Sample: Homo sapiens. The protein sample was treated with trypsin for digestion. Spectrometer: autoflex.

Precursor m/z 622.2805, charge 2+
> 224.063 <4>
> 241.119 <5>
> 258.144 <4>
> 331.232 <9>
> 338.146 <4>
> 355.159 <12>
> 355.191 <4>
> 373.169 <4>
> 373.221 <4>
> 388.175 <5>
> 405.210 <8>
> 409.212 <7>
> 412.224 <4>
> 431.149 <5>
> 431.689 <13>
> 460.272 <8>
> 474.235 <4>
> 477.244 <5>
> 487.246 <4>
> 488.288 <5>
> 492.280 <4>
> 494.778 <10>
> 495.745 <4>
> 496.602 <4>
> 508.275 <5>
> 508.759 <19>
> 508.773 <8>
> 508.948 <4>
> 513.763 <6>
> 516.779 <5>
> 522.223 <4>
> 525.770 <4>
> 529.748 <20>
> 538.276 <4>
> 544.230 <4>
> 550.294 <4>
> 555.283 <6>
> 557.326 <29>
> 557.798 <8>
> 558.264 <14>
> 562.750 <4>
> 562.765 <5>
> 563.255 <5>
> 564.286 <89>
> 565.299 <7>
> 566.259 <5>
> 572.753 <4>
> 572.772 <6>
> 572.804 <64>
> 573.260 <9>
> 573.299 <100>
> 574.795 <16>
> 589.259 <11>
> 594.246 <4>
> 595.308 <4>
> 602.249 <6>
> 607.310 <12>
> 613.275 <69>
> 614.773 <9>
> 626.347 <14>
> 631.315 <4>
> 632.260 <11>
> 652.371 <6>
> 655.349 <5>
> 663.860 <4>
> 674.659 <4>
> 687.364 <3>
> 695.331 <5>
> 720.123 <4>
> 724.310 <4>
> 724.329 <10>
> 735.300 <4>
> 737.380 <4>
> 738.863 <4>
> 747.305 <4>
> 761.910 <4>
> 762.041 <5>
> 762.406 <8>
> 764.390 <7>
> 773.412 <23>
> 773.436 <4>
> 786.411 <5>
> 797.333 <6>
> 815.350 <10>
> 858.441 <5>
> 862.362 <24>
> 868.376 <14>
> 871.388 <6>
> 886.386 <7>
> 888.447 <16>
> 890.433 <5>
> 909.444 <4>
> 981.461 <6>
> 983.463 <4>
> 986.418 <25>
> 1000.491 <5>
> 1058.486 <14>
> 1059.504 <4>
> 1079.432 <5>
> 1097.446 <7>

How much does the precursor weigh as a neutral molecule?
1242.546 Da; that is (m/z − 1.00728) times 2.

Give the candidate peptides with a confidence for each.
EKDFS(ph)PEALK
Confidence: 99%

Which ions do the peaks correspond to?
[(331.232, "y3+ +ALK"), (460.272, "y4+ +E"), (557.326, "y5+ +P"), (724.329, "y6+ +S(ph)"), (871.388, "y7+ +F"), (986.418, "y8+ +D"), (258.144, "b2+ +EK"), (373.169, "b3+ +D"), (1097.446, "b9+"), (626.347, "y6-H3PO4+"), (773.412, "y7-H3PO4+"), (888.447, "y8-H3PO4+"), (508.773, "y9-H3PO4++"), (241.119, "b2-NH3+"), (355.159, "b3-H2O+"), (589.259, "b5-H3PO4+"), (815.350, "b7-H3PO4+"), (886.386, "b8-H3PO4+"), (1079.432, "b9-H2O+"), (573.299, "precursor-H3PO4++"), (613.275, "precursor-H2O++")]

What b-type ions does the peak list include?
b2, b3 and b9.